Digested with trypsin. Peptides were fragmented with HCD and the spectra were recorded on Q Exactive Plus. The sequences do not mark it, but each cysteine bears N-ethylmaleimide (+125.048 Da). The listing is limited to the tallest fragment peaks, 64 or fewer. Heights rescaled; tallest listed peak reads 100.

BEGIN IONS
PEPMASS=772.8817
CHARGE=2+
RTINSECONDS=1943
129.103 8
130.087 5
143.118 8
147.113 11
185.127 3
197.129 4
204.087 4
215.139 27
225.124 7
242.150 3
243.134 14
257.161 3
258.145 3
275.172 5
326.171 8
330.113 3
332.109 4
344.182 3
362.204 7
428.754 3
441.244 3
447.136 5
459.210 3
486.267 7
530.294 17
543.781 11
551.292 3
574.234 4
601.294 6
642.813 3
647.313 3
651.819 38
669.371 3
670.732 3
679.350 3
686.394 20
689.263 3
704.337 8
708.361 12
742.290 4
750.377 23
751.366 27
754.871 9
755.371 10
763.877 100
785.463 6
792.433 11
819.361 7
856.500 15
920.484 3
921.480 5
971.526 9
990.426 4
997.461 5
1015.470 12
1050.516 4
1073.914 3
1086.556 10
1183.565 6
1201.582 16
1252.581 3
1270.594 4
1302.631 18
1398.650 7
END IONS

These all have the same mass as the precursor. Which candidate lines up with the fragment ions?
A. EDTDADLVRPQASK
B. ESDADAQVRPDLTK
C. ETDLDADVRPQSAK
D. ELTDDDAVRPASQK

D (ELTDDDAVRPASQK). The number of matched b and y ions is 7 for A, 4 for B, 13 for C and 26 for D.

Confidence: almost certain
Ion assignments:
precursor-H2O++: 763.88
y12++: 651.82
a2: 215.14
y6: 686.39
y12: 1302.63
y5: 530.29
y11: 1201.58
y8: 856.50
b2: 243.13
b9: 1015.47
y13++: 708.36
y1: 147.11
y10++: 543.78
y10: 1086.56
y9: 971.53
b3-H2O: 326.17
y1-H2O: 129.10
b13: 1398.65
y9++: 486.27
y3: 362.20
b2-H2O: 225.12
y11++: 601.29
y7: 785.46
b11: 1183.57
y1-NH3: 130.09
int. TDDD: 447.14
y2: 275.17
b9-H2O: 997.46
b7-H2O: 742.29
b12: 1270.59
b5: 574.23
int. TDD: 332.11
y8++: 428.75
y12-H2O++: 642.81
y2-NH3: 258.15
b6: 689.26
b4: 459.21
y2-H2O: 257.16
b12-H2O: 1252.58
b3: 344.18
y6-NH3: 669.37